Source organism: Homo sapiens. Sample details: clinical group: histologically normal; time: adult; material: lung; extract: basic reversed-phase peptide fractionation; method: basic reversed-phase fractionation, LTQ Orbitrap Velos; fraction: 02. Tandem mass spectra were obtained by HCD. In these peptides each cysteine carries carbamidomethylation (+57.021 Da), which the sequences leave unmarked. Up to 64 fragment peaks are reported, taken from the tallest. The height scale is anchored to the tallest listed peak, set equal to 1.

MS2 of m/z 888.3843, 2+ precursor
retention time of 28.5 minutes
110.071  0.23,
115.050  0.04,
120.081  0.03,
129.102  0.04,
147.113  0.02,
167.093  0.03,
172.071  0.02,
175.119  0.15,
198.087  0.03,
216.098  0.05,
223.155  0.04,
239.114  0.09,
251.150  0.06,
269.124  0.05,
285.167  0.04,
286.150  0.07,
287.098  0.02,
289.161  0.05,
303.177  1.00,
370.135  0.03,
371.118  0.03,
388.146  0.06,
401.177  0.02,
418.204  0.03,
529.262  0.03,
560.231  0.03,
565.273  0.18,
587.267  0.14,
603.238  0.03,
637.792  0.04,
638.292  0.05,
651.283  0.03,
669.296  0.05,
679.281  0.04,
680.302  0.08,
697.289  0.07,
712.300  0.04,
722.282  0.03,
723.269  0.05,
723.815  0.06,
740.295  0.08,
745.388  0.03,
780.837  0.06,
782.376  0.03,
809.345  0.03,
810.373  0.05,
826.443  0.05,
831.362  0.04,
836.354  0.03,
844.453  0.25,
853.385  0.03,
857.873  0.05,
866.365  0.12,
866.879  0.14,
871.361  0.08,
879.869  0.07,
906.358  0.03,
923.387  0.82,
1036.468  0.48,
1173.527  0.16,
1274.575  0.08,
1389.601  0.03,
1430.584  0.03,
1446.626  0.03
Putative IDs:
1) (carb)-ATNGDTHLGGEDFDQR, 0.99
PTMs: carbamylation on the N-terminus
Error: +1.9 ppm
Bond coverage: 15 of 15
Protein: Endoplasmic reticulum chaperone BiP (HSPA5, P11021)
Protein positions: 246-261
Labelled peaks: 110.071 is imm. H; 115.050 is b1; 120.081 is imm. F; 172.071 is int(NG); 175.119 is y1; 198.087 is b2-H2O; 216.098 is b2; 223.155 is int(HL-CO); 239.114 is int(TH); 251.150 is int(HL); 285.167 is y2-H2O; 286.150 is y2-NH3; 287.098 is int(NGD); 303.177 is y2; 370.135 is b4-NH3; 388.146 is int(TNGD); 401.177 is y3-NH3; 418.204 is y3; 565.273 is y4; 587.267 is y10++; 603.238 is b6; 637.792 is y11++; 638.292 is y11++ M+1; 680.302 is y5; 712.300 is a7; 722.282 is b7-H2O; 723.269 is b7-NH3; 723.815 is y13++; 740.295 is b7; 780.837 is y14++; 809.345 is y6; 831.362 is y15++; 836.354 is b8-NH3; 853.385 is b8; 866.365 is y7; 879.869 is precursor-NH3++; 906.358 is y8-NH3; 923.387 is y8; 1036.468 is y9; 1173.527 is y10; 1274.575 is y11; 1389.601 is y12; 1446.626 is y13